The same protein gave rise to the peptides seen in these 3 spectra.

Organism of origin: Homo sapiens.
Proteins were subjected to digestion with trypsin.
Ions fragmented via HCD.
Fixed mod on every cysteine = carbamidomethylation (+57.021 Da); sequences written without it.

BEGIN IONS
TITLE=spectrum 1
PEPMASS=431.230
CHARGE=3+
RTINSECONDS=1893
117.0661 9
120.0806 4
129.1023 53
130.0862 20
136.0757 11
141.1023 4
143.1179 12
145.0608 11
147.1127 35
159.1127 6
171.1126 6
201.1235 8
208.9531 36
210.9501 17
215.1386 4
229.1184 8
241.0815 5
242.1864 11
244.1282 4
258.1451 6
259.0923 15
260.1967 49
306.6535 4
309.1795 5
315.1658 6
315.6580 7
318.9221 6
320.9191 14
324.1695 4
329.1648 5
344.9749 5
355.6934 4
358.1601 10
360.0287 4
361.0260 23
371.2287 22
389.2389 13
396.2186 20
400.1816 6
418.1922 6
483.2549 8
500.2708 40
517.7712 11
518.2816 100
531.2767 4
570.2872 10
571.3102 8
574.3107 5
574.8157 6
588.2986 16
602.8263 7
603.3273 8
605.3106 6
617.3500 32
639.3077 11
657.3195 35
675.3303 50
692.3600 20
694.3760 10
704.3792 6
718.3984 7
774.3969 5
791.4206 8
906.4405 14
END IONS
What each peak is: 147.1127 (y1 +K), 260.1967 (y2 +L), 389.2389 (y3 +E), 518.2816 (y4 +E), 617.3500 (y5 +V), 309.1795 (y5^2), 704.3792 (y6 +S), 791.4206 (y7 +S), 906.4405 (y8 +D), 517.7712 (y9^2 +K), 574.3107 (y10^2 +L), 602.8263 (y11^2 +G), 145.0608 (b2 +SG), 258.1451 (b3 +L), 588.2986 (b6 +KDS), 675.3303 (b7 +S), 774.3969 (b8 +V), 129.1023 (y1-H2O), 130.0862 (y1-NH3), 242.1864 (y2-H2O), 371.2287 (y3-H2O), 500.2708 (y4-H2O), 483.2549 (b5-H2O), 570.2872 (b6-H2O), 657.3195 (b7-H2O), 329.1648 (b7-H2O^2), 117.0661 (a2), 143.1179 (internal GL-CO), 171.1126 (internal GL), 201.1235 (internal VE-CO), 229.1184 (internal VE), 241.0815 (internal EE-H2O), 244.1282 (internal KD), 259.0923 (internal EE), 358.1601 (internal VEE), 418.1922 (internal KDSS), 574.8157 (y10^2 isotope), 603.3273 (y11^2 isotope)
First choice: SGLKDSSVEELK (prob. 99%)

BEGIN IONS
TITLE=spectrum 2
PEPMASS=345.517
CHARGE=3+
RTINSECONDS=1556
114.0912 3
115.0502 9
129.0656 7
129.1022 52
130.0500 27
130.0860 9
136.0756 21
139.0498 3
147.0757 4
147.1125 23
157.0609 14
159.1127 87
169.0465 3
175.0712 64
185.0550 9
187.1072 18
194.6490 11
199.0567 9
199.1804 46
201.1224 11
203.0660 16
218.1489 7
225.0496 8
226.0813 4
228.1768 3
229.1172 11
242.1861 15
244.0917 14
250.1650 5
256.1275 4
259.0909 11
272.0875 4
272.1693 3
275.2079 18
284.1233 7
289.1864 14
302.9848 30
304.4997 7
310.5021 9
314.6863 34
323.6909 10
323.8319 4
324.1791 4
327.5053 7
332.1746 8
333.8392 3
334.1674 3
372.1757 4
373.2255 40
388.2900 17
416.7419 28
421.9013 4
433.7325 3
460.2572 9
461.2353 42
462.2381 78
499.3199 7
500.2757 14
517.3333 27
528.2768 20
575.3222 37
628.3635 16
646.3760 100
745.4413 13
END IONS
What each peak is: 147.1125 (y1 +K), 275.2079 (y2 +K), 388.2900 (y3 +L), 194.6490 (y3^2), 517.3333 (y4 +E), 646.3760 (y5 +E), 323.6909 (y5^2), 745.4413 (y6 +V), 373.2255 (y6^2), 416.7419 (y7^2 +S), 460.2572 (y8^2 +S), 203.0660 (b2 +DS), 129.1022 (y1-H2O), 130.0860 (y1-NH3), 499.3199 (y4-H2O), 250.1650 (y4-H2O^2), 628.3635 (y5-H2O), 314.6863 (y5-H2O^2), 185.0550 (b2-H2O), 272.0875 (b3-H2O), 175.0712 (a2), 372.1757 (internal EEL)
First choice: DSSVEELKK (prob. 99%)

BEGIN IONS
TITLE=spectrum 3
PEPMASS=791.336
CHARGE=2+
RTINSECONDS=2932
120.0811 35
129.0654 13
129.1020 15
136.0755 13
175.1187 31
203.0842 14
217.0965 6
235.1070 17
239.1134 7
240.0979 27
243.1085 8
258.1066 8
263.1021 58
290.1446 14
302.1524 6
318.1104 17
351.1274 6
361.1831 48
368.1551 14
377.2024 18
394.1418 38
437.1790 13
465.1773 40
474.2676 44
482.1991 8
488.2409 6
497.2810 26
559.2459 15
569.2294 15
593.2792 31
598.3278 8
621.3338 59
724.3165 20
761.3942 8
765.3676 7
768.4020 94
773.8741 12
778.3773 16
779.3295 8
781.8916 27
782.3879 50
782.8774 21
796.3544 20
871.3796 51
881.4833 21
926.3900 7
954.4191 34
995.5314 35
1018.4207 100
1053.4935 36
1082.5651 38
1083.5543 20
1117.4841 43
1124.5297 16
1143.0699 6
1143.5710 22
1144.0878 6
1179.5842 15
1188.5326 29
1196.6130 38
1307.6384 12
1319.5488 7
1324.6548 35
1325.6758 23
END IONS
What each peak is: 377.2024 (y3 +TEK), 593.2792 (y5 +SE), 724.3165 (y6 +M), 871.3796 (y7 +F), 1018.4207 (y8 +M[Oxidation]), 1117.4841 (y9 +V), 559.2459 (y9^2), 1188.5326 (y10 +A), 1319.5488 (y11 +M), 263.1021 (b2 +FD), 394.1418 (b3 +M), 465.1773 (b4 +A), 129.1020 (y1-H2O), 488.2409 (y4-H2O), 954.4191 (y8-CH4SO), 1053.4935 (y9-CH4SO), 1124.5297 (y10-CH4SO), 235.1070 (a2), 302.1524 (internal MAV), 318.1104 (internal DMA), 120.0811 (Imm-F)
First choice: FDMAVM[Oxidation]FMSETEK (prob. 99%)

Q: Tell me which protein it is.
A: RNA polymerase II-associated protein 3 (RPAP3, Q9H6T3).

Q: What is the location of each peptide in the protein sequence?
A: FDMAVMFMSETEK (624-636), SGLKDSSVEELK (649-660), DSSVEELKK (653-661).

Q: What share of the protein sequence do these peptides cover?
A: 4% of the sequence (26 out of 665 residues).